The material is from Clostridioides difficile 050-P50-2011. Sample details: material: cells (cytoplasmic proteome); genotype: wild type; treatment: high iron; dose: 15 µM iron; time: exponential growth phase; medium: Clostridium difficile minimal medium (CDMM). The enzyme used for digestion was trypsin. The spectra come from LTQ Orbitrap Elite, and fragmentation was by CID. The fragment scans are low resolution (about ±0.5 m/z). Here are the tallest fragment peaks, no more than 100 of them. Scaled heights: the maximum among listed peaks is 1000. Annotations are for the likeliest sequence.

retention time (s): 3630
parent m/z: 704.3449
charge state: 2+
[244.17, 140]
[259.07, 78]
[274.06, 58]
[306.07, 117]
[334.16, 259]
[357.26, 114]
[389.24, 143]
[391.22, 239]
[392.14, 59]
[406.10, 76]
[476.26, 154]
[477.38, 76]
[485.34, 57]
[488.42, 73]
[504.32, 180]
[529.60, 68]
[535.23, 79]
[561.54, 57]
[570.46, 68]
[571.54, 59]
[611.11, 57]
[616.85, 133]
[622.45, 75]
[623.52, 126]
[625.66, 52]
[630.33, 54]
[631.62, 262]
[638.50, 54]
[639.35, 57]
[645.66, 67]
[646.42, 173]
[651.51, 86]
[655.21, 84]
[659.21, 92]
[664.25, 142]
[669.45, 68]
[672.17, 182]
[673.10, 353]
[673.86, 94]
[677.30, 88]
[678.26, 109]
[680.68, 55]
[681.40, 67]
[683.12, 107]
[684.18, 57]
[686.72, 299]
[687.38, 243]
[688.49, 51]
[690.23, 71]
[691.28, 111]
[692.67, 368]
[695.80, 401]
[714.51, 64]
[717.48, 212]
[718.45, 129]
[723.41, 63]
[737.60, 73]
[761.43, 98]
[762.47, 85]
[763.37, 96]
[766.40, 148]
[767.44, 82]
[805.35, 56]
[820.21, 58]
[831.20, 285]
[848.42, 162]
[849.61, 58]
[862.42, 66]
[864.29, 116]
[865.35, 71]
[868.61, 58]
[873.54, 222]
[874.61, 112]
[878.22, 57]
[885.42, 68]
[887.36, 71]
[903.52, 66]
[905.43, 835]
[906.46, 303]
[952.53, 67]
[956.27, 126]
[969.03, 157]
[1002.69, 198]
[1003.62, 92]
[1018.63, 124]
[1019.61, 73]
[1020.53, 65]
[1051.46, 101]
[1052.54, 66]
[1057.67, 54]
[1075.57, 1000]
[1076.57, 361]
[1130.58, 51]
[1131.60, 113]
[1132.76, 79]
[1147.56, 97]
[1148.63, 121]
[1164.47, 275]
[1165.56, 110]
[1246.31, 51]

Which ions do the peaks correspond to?
  244.17 y_2 +PK
  357.26 y_3 +L
  570.46 y_5 +NV
  717.48 y_6 +F
  873.54 y_8 +GV
  1002.69 y_9 +E
  1131.60 y_10 +E
  406.10 b_3 +M(ox)EE
  535.23 b_4 +E
  691.28 b_6 +GV
  952.53 b_8 +FN
  1051.46 b_9 +V
  1164.47 b_10 +L
  259.07 b_2-H2O
  820.21 b_7-H2O
  1147.56 b_10-NH3
  695.80 p-H2O++
  718.45 y_6 iso1
  874.61 y_8 iso1
  1003.62 y_9 iso1
  1052.54 b_9 iso1
  1132.76 y_10 iso1
  1165.56 b_10 iso1

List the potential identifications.
#1 M(ox)EEEGVFNVLPK - 99%

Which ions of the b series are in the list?
b3, b4, b6, b8, b9 and b10.